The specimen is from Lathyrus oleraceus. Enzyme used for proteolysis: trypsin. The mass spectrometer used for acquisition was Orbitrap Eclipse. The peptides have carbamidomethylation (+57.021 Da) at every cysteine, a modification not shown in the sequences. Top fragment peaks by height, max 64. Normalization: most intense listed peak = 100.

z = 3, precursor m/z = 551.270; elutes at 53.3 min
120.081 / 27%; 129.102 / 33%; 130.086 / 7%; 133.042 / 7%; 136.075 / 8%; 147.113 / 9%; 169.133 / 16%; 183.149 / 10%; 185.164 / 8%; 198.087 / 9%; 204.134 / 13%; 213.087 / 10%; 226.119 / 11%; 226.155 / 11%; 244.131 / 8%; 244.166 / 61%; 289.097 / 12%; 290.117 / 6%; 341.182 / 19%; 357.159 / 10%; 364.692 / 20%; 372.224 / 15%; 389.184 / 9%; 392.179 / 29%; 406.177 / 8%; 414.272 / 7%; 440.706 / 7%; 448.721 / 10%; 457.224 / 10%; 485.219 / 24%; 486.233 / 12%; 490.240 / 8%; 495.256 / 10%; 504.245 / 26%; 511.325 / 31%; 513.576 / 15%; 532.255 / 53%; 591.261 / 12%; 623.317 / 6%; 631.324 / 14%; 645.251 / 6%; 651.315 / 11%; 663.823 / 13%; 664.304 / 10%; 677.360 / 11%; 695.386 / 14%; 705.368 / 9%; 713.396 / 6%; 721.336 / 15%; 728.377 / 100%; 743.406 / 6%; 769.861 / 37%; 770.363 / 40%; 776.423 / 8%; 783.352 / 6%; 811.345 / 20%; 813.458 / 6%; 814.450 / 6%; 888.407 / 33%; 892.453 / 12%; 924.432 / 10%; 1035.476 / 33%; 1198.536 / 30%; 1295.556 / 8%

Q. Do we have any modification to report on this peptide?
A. No.

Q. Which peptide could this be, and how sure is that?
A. LPDKYFCPVCGAPK [0.99]

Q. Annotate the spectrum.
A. 728.377 is y7 | 244.166 is y2 | 532.255 is y5 | 770.363 is y13(2+) iso1 | 769.861 is y13(2+) | 1035.476 is y9 | 129.102 is y1-H2O | 888.407 is y8 | 1198.536 is y10 | 120.081 is immonium F | 504.245 is internal PDKY | 485.219 is internal PVCGA | 811.345 is internal PDKYFC | 364.692 is y7(2+) | 341.182 is internal PDK | 513.576 is y13(3+) | 721.336 is y12(2+) | 372.224 is y4 | 631.324 is y6 | 663.823 is y11(2+) | 289.097 is internal CGA | 591.261 is y10-NH3(2+) | 651.315 is internal PDKYF | 226.119 is internal GAP | 226.155 is y2-H2O | 924.432 is b7 | 183.149 is a2 | 213.087 is internal PD | 357.159 is internal CPV | 147.113 is y1 | 136.075 is immonium Y | 244.131 is internal DK | 130.086 is y1-NH3 | 133.042 is immonium C(cam)